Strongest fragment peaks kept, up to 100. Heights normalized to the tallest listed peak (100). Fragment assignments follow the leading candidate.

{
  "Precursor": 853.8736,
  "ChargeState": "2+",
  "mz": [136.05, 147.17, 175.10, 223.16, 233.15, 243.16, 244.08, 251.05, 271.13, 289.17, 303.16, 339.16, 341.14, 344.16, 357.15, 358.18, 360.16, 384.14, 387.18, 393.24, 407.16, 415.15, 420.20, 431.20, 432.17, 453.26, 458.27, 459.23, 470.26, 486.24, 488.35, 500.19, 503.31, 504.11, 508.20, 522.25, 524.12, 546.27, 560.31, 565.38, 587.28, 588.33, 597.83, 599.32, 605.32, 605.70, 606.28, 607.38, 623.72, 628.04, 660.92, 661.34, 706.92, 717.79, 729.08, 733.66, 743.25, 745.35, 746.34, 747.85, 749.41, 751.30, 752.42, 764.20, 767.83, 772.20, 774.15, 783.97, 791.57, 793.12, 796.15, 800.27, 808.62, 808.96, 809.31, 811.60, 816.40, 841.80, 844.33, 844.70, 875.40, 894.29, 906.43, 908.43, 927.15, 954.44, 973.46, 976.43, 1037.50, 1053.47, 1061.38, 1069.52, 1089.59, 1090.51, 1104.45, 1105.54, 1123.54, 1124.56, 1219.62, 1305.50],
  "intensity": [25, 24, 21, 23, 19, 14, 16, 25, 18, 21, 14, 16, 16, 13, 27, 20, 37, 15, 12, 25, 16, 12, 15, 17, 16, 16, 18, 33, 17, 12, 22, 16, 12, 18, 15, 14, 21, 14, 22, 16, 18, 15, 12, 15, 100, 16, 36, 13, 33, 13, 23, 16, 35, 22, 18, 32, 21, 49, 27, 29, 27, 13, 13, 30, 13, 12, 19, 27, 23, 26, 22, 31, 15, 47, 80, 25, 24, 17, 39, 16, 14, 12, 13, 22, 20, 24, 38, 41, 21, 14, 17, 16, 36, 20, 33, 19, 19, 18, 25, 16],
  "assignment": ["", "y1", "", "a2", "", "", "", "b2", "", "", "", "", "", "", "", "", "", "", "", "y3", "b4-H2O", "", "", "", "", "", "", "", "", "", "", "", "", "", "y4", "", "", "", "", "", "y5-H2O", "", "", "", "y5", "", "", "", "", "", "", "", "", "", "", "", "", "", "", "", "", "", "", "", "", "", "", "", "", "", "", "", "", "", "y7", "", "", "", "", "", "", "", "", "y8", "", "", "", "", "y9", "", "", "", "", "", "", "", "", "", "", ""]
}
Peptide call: YSSSNMEVGM[Oxidation]PDFVK, probability 0.99
Calculated monoisotopic mass: 1705.7328 Da | Mass error: -0.1 ppm | Share of listed intensity explained: 16% | Bonds covered: 8 of 14 | Protein's organism: Trichodesmium erythraeum | Neutral mass: 1705.733 Da

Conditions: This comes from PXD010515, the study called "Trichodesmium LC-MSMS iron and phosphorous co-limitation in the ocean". The sample was sourced from Trichodesmium erythraeum IMS101. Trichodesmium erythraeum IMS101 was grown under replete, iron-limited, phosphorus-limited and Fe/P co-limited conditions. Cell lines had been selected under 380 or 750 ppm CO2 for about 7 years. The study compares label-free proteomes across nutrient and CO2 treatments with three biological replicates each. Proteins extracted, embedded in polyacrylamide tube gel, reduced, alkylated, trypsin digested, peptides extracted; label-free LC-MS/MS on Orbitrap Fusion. Experimental condition: strain: IMS101. The protease used was trypsin. Instrument of acquisition: Orbitrap Fusion. Fragments were measured at unit resolution, so match them within 0.5 m/z.